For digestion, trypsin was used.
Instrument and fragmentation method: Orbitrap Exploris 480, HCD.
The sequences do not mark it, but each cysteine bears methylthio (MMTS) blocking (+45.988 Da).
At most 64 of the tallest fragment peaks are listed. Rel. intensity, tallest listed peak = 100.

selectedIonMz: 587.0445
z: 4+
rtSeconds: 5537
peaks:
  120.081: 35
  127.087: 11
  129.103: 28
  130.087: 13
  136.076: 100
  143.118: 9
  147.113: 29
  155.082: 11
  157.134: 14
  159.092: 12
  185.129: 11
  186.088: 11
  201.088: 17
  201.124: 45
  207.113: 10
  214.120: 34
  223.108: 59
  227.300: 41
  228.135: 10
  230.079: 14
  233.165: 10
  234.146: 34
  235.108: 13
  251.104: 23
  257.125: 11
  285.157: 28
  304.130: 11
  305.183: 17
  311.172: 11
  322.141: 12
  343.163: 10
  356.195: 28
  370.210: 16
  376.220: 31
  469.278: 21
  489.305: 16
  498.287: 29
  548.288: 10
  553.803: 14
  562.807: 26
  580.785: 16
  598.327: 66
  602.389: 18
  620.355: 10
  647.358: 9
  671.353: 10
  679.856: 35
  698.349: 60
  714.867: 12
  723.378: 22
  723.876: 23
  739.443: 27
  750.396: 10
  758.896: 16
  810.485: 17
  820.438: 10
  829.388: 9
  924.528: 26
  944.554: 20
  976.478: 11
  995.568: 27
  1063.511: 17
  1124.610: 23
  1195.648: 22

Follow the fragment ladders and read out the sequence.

Neutral mass 2344.149 Da (precursor m/z 587.0445, 4+).

y series (read from the C-terminus; start 19.018, water plus a proton):
y1 147.113: +128.095 = K
y2 234.146: +87.033 = S
y3 305.183: +71.037 = A
y4 376.220: +71.037 = A
y5 489.305: +113.085 = L/I
y6 602.389: +113.084 = L/I
y7 739.443: +137.054 = H
y8 810.485: +71.042 = A
y9 924.528: +114.043 = N
y10 995.568: +71.040 = A
y11 1124.610: +129.042 = E
y12 1195.648: +71.038 = A
Whole peptide (MH+) minus the last y ion: 1149.51 = residues left unassigned

Beginning at a proton (1.007), read the b ions from the N-terminus:
b2 214.120: +213.113 = a gap (could be G + R, or N + V, in either order)
b3 285.157: +71.037 = A
b4 356.195: +71.038 = A
b5 469.278: +113.083 = L/I
b7 698.349: +229.071 = a gap (could be D + N, in either order)
b8 829.388: +131.039 = M

The complement of y 1195.648 lies 321.13 from b 829.388: residues left unassigned

Putting the steps together: (213.113 Da)AAL(229.071 Da)M(321.13 Da)AEANAHLLAASK. This is not a full sequence. I and L are not distinguished.

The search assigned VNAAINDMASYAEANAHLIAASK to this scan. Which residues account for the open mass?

213.113 = VN (calculated 213.111)
229.071 = ND (calculated 229.070)
321.13 = ASY (calculated 321.132)
Total: 2344.148 Da calculated, 2344.149 Da from the precursor.

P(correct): 99%
What each peak is: 147.113 (y1 +K), 234.146 (y2 +S), 305.183 (y3 +A), 376.220 (y4 +A), 489.305 (y5 +I), 602.389 (y6 +L), 739.443 (y7 +H), 810.485 (y8 +A), 924.528 (y9 +N), 995.568 (y10 +A), 498.287 (y10 2+), 1124.610 (y11 +E), 562.807 (y11 2+), 1195.648 (y12 +A), 598.327 (y12 2+), 679.856 (y13 2+ +Y), 723.378 (y14 2+ +S), 758.896 (y15 2+ +A), 214.120 (b2 +VN), 285.157 (b3 +A), 356.195 (b4 +A), 469.278 (b5 +I), 698.349 (b7 +ND), 829.388 (b8 +M), 129.103 (y1-H2O), 130.087 (y1-NH3), 553.803 (y11-H2O 2+), 714.867 (y14-NH3 2+), 976.478 (b19-H2O 2+), 157.134 (int AI-CO), 185.129 (int AI), 186.088 (int NA), 201.088 (int AE), 207.113 (int YA-CO), 223.108 (int SY-CO), 228.135 (int IN), 230.079 (int ND), 235.108 (int YA), 251.104 (int SY), 257.125 (int NAA), 304.130 (int ASY-H2O), 322.141 (int ASY), 343.163 (int IND), 370.210 (int NAAI), 136.076 (imm Y), 723.876 (y14 2+ iso1)